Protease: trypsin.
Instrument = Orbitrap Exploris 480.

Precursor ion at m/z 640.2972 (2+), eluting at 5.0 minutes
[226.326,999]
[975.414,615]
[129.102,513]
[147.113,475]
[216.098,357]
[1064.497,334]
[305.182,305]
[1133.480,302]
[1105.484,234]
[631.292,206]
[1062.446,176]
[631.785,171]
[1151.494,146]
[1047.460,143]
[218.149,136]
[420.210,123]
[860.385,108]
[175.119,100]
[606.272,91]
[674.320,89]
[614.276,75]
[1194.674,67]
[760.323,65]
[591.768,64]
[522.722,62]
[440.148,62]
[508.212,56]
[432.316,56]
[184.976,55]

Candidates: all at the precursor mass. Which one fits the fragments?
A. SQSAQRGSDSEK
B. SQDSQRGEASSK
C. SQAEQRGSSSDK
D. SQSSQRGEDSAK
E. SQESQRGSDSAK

D, sequence SQSSQRGEDSAK. How many b and y ions match? 4 for A, 4 for B, 4 for C, 12 for D and 10 for E.

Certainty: confident, 99%
Fragment ions: y1 at 147.113, y2 at 218.149, y3 at 305.182, y4 at 420.210, y6 at 606.272, y10 at 1064.497, b2 at 216.098, b6 at 674.320, b8 at 860.385, b9 at 975.414, b10 at 1062.446, b11 at 1133.480, y1-H2O at 129.102, b10-H2O++ at 522.722, a11 at 1105.484, p-H2O++ at 631.292, p-NH3++ at 631.785